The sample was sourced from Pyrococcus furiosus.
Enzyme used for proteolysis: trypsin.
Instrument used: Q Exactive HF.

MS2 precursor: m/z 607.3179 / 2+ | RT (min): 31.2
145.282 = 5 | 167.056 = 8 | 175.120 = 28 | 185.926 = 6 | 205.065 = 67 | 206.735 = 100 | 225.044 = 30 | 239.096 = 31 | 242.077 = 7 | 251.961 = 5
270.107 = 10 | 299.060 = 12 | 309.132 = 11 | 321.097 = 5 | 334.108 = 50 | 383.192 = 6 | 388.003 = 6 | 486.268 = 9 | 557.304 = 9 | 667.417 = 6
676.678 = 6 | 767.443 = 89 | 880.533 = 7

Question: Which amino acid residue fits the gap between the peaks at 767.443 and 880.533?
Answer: gap=113.090; residue=leucine or isoleucine (L/I); residue mass=113.084

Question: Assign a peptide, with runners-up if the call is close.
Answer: M(+15.99)GELPIAPVDR
Certainty: 99%

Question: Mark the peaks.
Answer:
mz,ion
175.120,y1
486.268,y4
557.304,y5
767.443,y7
880.533,y8
205.065,b2
334.108,b3
270.107,b3-CH4SO
383.192,b4-CH4SO